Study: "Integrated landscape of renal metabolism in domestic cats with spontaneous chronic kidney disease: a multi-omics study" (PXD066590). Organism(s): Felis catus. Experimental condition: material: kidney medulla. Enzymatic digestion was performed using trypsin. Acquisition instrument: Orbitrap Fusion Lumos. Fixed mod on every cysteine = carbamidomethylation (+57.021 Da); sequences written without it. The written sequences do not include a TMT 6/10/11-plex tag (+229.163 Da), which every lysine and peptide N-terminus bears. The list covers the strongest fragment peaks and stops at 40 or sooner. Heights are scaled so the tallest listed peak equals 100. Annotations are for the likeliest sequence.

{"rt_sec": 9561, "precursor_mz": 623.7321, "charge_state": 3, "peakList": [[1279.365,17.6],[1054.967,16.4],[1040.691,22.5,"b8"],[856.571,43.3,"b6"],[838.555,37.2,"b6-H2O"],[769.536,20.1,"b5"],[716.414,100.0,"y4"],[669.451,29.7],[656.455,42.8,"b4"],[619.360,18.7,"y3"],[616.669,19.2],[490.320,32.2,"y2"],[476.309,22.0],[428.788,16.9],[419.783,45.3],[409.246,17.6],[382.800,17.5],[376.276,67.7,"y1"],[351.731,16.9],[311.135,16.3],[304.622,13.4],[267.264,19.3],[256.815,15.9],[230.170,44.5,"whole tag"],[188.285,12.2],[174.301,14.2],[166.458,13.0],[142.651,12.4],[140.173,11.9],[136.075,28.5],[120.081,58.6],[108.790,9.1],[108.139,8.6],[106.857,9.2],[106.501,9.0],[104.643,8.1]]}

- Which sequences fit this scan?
  LLSLISIALPENK 0.99

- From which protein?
  HECT-type E3 ubiquitin transferase (HUWE1, A0ABI7WBH8), residues 3501 to 3513.

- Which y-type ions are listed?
  y1, y2, y3 and y4.

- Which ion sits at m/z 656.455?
  m/z 656.455: b4, the first 4 residues (LLSL), charge 1+.

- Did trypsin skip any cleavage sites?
  Missed cleavages: none.